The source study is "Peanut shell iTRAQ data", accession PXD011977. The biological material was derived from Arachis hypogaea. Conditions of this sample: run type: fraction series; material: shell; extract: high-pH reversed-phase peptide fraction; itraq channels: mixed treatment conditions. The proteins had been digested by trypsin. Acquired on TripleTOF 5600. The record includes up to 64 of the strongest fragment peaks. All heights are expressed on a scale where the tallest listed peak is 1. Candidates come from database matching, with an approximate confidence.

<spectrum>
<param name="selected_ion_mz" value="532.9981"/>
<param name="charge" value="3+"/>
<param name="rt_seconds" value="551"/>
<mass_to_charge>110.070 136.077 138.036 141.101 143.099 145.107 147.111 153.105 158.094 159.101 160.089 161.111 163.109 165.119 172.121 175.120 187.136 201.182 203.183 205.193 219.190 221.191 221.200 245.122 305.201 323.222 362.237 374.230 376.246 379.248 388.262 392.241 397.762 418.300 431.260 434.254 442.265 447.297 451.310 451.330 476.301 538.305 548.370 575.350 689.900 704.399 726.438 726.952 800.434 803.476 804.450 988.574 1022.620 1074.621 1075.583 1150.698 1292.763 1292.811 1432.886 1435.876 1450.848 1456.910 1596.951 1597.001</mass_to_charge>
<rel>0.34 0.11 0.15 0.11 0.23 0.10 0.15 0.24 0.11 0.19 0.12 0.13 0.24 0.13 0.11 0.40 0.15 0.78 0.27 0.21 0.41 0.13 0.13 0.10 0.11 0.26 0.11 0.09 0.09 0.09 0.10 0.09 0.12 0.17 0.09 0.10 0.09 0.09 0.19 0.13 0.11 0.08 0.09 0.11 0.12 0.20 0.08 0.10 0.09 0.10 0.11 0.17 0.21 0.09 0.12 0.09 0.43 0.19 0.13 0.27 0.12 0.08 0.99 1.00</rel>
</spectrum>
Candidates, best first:
1. [+304.2054]-GK[+304.2054]VEVTISR (0.90)
PTMs: an iTRAQ 8-plex tag on the N-terminus and an iTRAQ 8-plex tag on K2; Molecular formula: C56[13C]14H125N19[15N]2O20; Calculated mass: 1595.9820 Da; Precursor error: -6.0 ppm; Bond coverage: 5 of 8; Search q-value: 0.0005; Order not fixed by the main ion series: V5-S8
Fragment annotation: y1 at 175.120 | y5 at 575.350 | y6 at 704.399 | y7 at 803.476 | b1 at 362.237 | b3²⁺ at 447.297 | y1-NH3 at 158.094 | y2-NH3 at 245.122 | parent at 1597.001